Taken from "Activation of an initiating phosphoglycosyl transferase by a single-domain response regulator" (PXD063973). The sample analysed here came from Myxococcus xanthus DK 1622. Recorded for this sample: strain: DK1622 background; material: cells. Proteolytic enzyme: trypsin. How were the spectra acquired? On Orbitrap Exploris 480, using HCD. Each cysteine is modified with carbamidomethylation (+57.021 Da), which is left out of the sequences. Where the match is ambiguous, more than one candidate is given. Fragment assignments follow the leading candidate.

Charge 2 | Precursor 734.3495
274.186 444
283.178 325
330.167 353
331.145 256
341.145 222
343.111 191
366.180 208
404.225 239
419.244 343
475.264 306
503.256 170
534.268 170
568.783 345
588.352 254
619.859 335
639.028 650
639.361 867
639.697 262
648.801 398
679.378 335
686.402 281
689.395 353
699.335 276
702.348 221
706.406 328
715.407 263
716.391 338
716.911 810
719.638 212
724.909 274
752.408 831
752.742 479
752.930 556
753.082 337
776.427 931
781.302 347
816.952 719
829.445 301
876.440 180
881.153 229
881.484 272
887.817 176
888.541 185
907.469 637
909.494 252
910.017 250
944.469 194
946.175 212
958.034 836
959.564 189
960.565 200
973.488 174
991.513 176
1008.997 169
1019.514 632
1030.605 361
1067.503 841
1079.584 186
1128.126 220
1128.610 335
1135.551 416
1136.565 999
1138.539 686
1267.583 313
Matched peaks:
404.23: y4+
475.26: y5+
588.35: y6+
689.40: y7+
776.43: y8+
907.47: y9+
1067.50: y10+
1138.54: y11+
1267.58: y12+
330.17: b3+
Proposed peptides:
1. SLEACMSTIAGTAR (confident)
Modified residues: only the fixed ones | Precursor mass error: -0.9 ppm | Share of listed intensity explained: 21% | Cleavages seen: 9 of 13 | Protein match: Large ribosomal subunit protein uL11 (rplK, Q1D7U7) | Residues: 127-140 | Taxon: Myxococcus xanthus | Cleavage: one end was not made by the enzyme